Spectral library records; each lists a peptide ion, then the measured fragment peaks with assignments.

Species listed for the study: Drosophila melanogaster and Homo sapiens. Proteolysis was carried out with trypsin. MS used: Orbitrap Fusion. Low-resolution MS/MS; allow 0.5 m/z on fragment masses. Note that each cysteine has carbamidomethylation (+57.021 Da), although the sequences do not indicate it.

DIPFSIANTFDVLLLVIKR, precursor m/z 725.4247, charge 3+
mass 741.37; height 100; label y6 | mass 659.14; height 89; label y11^2+ | mass 201.10; height 87; label a2 | mass 217.03; height 84 | mass 649.65; height 79; label y17^3+ | mass 628.26; height 53; label y5
mass 973.42; height 52; label y17^2+ | mass 925.23; height 48; label y16^2+ | mass 288.14; height 47 | mass 245.05; height 46 | mass 751.25; height 44; label y13^2+ | mass 854.50; height 41; label y7
mass 1069.62; height 41 | mass 120.07; height 41; label F immonium | mass 660.18; height 41 | mass 851.18; height 38; label y15^2+ | mass 303.17; height 36; label y2 | mass 416.33; height 33; label y3
mass 515.49; height 31; label y4 | mass 427.76; height 31; label y7^2+ | mass 229.06; height 31; label b2 | mass 873.33; height 31 | mass 496.48; height 29 | mass 174.91; height 29; label y1
mass 472.87; height 28 | mass 530.09; height 27 | mass 1215.54; height 26; label y10 | mass 146.99; height 26 | mass 874.29; height 25 | mass 958.36; height 25
mass 579.83; height 25 | mass 830.87; height 25; label b15^2+ | mass 852.19; height 24 | mass 676.19; height 24 | mass 713.55; height 24 | mass 715.61; height 24
mass 789.69; height 23 | mass 438.13; height 23 | mass 855.78; height 22 | mass 480.02; height 22; label b9^2+ | mass 602.87; height 22 | mass 187.05; height 22
mass 1004.30; height 22 | mass 716.83; height 21 | mass 497.78; height 21 | mass 744.18; height 21; label b7 | mass 692.42; height 21 | mass 643.28; height 21
mass 1068.58; height 21; label y9 | mass 546.40; height 21 | mass 516.23; height 20 | mass 974.24; height 20 | mass 593.10; height 20 | mass 867.19; height 19
mass 1119.75; height 19 | mass 155.09; height 19 | mass 135.95; height 19 | mass 629.29; height 19; label y5 isotope | mass 742.48; height 19; label y6 isotope | mass 373.08; height 19
mass 993.23; height 19 | mass 424.52; height 18 | mass 856.69; height 18 | mass 543.92; height 18
Posterior probability: 99%

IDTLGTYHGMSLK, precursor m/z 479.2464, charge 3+
mass 187.15; height 100 | mass 993.34; height 60; label y9 | mass 672.26; height 41; label y6 | mass 497.17; height 35; label y9^2+ | mass 129.12; height 34; label y1-H2O | mass 201.15; height 34; label a2
mass 229.16; height 32; label b2 | mass 147.13; height 32; label y1 | mass 535.20; height 32; label y5 | mass 742.24; height 29 | mass 120.12; height 29 | mass 553.65; height 27; label y10^2+
mass 994.33; height 27; label y9 isotope | mass 183.14; height 26 | mass 136.12; height 25; label Y immonium | mass 130.08; height 24 | mass 652.87; height 23; label y12-H2O^2+ | mass 217.10; height 21
mass 215.14; height 21 | mass 835.30; height 20; label y7 | mass 488.31; height 19 | mass 312.16; height 19 | mass 497.90; height 18 | mass 604.37; height 18; label y11^2+
mass 175.12; height 18 | mass 189.10; height 17 | mass 336.80; height 17; label y6^2+ | mass 673.24; height 17; label y6 isotope | mass 743.23; height 16 | mass 284.19; height 16
mass 199.14; height 14 | mass 661.63; height 13; label y12^2+ | mass 936.35; height 13; label y8 | mass 159.10; height 13 | mass 671.30; height 12 | mass 786.26; height 12
mass 554.28; height 12 | mass 157.11; height 11 | mass 641.39; height 11 | mass 470.35; height 11 | mass 418.31; height 11; label y7^2+ | mass 975.40; height 11; label y9-H2O
mass 173.15; height 11 | mass 662.30; height 11 | mass 468.53; height 11; label y8^2+ | mass 276.09; height 10 | mass 188.17; height 10 | mass 347.21; height 10; label y3
mass 544.52; height 10 | mass 508.23; height 10 | mass 536.11; height 10; label y5 isotope | mass 556.26; height 10 | mass 330.13; height 9; label b3 | mass 260.16; height 9; label y2
mass 110.25; height 9 | mass 185.13; height 9 | mass 459.34; height 9 | mass 829.26; height 8 | mass 1106.42; height 8; label y10 | mass 685.23; height 8
mass 654.06; height 8 | mass 272.15; height 8 | mass 169.08; height 8 | mass 995.30; height 8
Posterior probability: 99%

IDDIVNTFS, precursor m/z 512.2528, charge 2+
mass 120.07; height 100; label F immonium | mass 344.07; height 26; label b3 | mass 443.21; height 12 | mass 253.09; height 10; label y2 | mass 457.16; height 10; label b4 | mass 201.08; height 10; label a2
mass 429.15; height 9; label a4 | mass 229.09; height 9; label b2 | mass 221.12; height 9 | mass 216.04; height 9 | mass 345.09; height 8 | mass 640.24; height 7
mass 129.10; height 7 | mass 191.12; height 7 | mass 556.26; height 7; label b5 | mass 694.33; height 6 | mass 121.04; height 6 | mass 753.28; height 5; label b7-H2O
mass 807.31; height 5 | mass 185.12; height 5 | mass 235.07; height 5; label y2-H2O | mass 363.27; height 5 | mass 198.07; height 5 | mass 557.18; height 5
mass 147.08; height 5 | mass 130.02; height 5 | mass 450.06; height 5 | mass 621.36; height 5 | mass 458.23; height 5 | mass 335.98; height 4
mass 233.19; height 4 | mass 602.01; height 4 | mass 658.15; height 4 | mass 315.11; height 4 | mass 704.47; height 4 | mass 297.15; height 4
mass 175.12; height 4 | mass 136.10; height 4 | mass 187.05; height 4 | mass 754.25; height 4 | mass 377.08; height 4 | mass 219.03; height 4
mass 547.18; height 4 | mass 727.15; height 4 | mass 354.29; height 4 | mass 427.07; height 4 | mass 771.20; height 4 | mass 840.27; height 4
mass 528.22; height 3 | mass 249.09; height 3 | mass 444.21; height 3 | mass 670.26; height 3; label b6 | mass 442.30; height 3 | mass 411.15; height 3
mass 183.16; height 3 | mass 157.05; height 3 | mass 446.18; height 3 | mass 199.06; height 3 | mass 328.17; height 3 | mass 672.13; height 3
mass 412.16; height 3 | mass 214.15; height 3 | mass 543.22; height 3 | mass 710.30; height 3
Posterior probability: 99%

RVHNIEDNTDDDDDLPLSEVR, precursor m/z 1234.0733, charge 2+
mass 813.41; height 100; label y7 | mass 928.41; height 45; label y8 | mass 864.34; height 44; label b7 | mass 814.34; height 42; label y7 isotope | mass 1043.39; height 36; label y9 | mass 274.19; height 28; label y2
mass 1194.41; height 25; label b10 | mass 175.07; height 25; label y1 | mass 1163.46; height 22 | mass 989.39; height 22; label b17^2+ | mass 1654.50; height 19; label b14 | mass 1226.14; height 19
mass 1136.62; height 18 | mass 1158.44; height 18; label y10 | mass 890.59; height 17 | mass 749.06; height 17 | mass 936.49; height 16 | mass 655.16; height 16; label b11^2+
mass 1135.47; height 14 | mass 929.37; height 13; label y8 isotope | mass 796.15; height 13 | mass 1309.57; height 13; label b11 | mass 225.22; height 12 | mass 683.30; height 12; label y6-NH3
mass 1004.97; height 11 | mass 1088.81; height 11 | mass 1603.61; height 11; label y14 | mass 1539.52; height 11; label b13 | mass 968.98; height 10 | mass 1001.08; height 10
mass 1057.96; height 10 | mass 915.29; height 10; label y16-H2O^2+ | mass 1038.42; height 10; label y18^2+ | mass 1273.45; height 9; label y11 | mass 186.03; height 9 | mass 486.28; height 9
mass 1655.51; height 8; label b14 isotope | mass 363.28; height 8 | mass 808.68; height 8 | mass 819.14; height 8 | mass 1091.91; height 8 | mass 1106.38; height 7; label y19^2+
mass 376.01; height 7; label b3-NH3 | mass 431.92; height 7 | mass 700.68; height 7 | mass 1159.48; height 7; label y10 isotope | mass 477.29; height 7 | mass 584.25; height 7
mass 1046.86; height 7 | mass 1225.24; height 7 | mass 1055.49; height 7 | mass 211.06; height 7 | mass 1217.22; height 7 | mass 156.99; height 7; label y1-H2O
mass 515.98; height 7 | mass 1304.34; height 7 | mass 712.05; height 7 | mass 577.67; height 6 | mass 1134.40; height 6 | mass 841.85; height 6
mass 1201.48; height 6 | mass 196.11; height 6 | mass 512.05; height 6 | mass 678.14; height 6
Posterior probability: 99%

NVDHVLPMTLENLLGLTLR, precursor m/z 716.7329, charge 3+
mass 559.21; height 100; label y5 | mass 672.30; height 97; label y6 | mass 678.22; height 49; label b6 | mass 560.27; height 48; label y5 isotope | mass 899.51; height 42; label y8 | mass 673.28; height 31; label y6 isotope
mass 785.34; height 28; label y7 | mass 900.43; height 26; label y8 isotope | mass 504.38; height 25; label b9^2+ | mass 175.00; height 24; label y1 | mass 739.41; height 23 | mass 682.29; height 23; label b12^2+
mass 989.38; height 22; label b9-H2O | mass 215.08; height 20 | mass 201.05; height 20 | mass 1028.41; height 19; label y9 | mass 389.20; height 19; label y3 | mass 136.02; height 19
mass 185.26; height 19 | mass 565.29; height 18; label b5 | mass 679.27; height 18; label b6 isotope | mass 700.19; height 18 | mass 502.23; height 18; label y4 | mass 699.02; height 17
mass 230.06; height 17 | mass 120.10; height 17 | mass 129.17; height 17 | mass 537.31; height 16 | mass 901.66; height 16 | mass 357.16; height 16
mass 902.66; height 16 | mass 312.13; height 16 | mass 326.10; height 16 | mass 632.36; height 15 | mass 828.17; height 15 | mass 244.06; height 14
mass 745.28; height 14 | mass 260.10; height 14 | mass 414.85; height 14 | mass 551.72; height 14; label b10-H2O^2+ | mass 245.09; height 14 | mass 731.05; height 14
mass 929.30; height 14 | mass 468.22; height 14 | mass 734.02; height 14 | mass 903.61; height 14 | mass 159.00; height 13 | mass 271.98; height 13
mass 1120.72; height 13 | mass 916.21; height 13 | mass 827.21; height 13 | mass 486.14; height 13 | mass 186.24; height 12 | mass 1262.72; height 12
mass 450.68; height 12 | mass 595.34; height 12 | mass 330.19; height 12 | mass 1007.34; height 12; label b9 | mass 801.23; height 12 | mass 343.14; height 12
mass 738.64; height 12; label b13^2+ | mass 130.03; height 12 | mass 352.07; height 12 | mass 868.22; height 12
Posterior probability: 99%